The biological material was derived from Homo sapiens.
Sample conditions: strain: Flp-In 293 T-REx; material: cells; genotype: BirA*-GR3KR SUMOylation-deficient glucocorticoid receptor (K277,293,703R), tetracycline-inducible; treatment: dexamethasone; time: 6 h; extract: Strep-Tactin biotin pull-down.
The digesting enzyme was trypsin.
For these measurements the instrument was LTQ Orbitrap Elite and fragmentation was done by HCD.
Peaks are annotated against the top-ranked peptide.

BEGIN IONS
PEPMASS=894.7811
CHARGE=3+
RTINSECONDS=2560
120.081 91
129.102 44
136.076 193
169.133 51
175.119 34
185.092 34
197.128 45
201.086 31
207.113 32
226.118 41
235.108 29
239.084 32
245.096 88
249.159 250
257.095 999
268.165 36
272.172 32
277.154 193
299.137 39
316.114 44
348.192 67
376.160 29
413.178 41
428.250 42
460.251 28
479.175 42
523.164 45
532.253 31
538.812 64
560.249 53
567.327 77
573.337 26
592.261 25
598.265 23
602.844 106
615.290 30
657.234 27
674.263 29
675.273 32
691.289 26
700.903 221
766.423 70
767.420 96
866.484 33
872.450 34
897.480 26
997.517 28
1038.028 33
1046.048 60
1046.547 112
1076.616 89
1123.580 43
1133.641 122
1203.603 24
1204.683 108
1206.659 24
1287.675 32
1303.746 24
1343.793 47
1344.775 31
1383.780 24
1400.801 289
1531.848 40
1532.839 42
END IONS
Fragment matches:
175.119 → y1 +R
272.172 → y2 +P
460.251 → y4 +ST
573.337 → y5 +L
767.420 → y6 +H(+57.02)
866.484 → y7 +V
1076.616 → y9 +PL
538.812 → y9++
1133.641 → y10 +G
567.327 → y10++
1204.683 → y11 +A
602.844 → y11++
1303.746 → y12 +V
1400.801 → y13 +P
700.903 → y13++
1531.848 → y14 +M
766.423 → y14++
997.517 → y18++
1046.048 → y19++ +P
1203.603 → y22++ +AED
277.154 → b2 +IY
348.192 → b3 +A
592.261 → b5 +ED
1383.780 → y13-NH3
249.159 → a2
169.133 → internal-PV-CO
185.092 → internal-PS
197.128 → internal-PV
201.086 → internal-AE
207.113 → internal-YA-CO
226.118 → internal-AGP
235.108 → internal-YA
268.165 → internal-PVA
299.137 → internal-PSN
316.114 → internal-AED
376.160 → internal-NNF
413.178 → internal-PSNN
479.175 → internal-YAED
560.249 → internal-PSNNF
691.289 → internal-PSNNFM
120.081 → imm. F
136.076 → imm. Y
1046.547 → y19++ isotope
1532.839 → y14 isotope
Hits:
1) IYAEDPSNNFMPVAGPLVH(+57.02)LSTPR, 90%
Modified residues: carbamidomethylation on H19
Theoretical neutral mass: 2681.3272 Da
Share of listed intensity explained: 65%
Bonds covered: 16 of 23
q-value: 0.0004
Source protein: Methylcrotonoyl-CoA carboxylase subunit alpha, mitochondrial (MCCC1, Q96RQ3)
Order not shown by the fragments: I1-Y2, E4-D5, S7-F10, P16-L17, S21-T22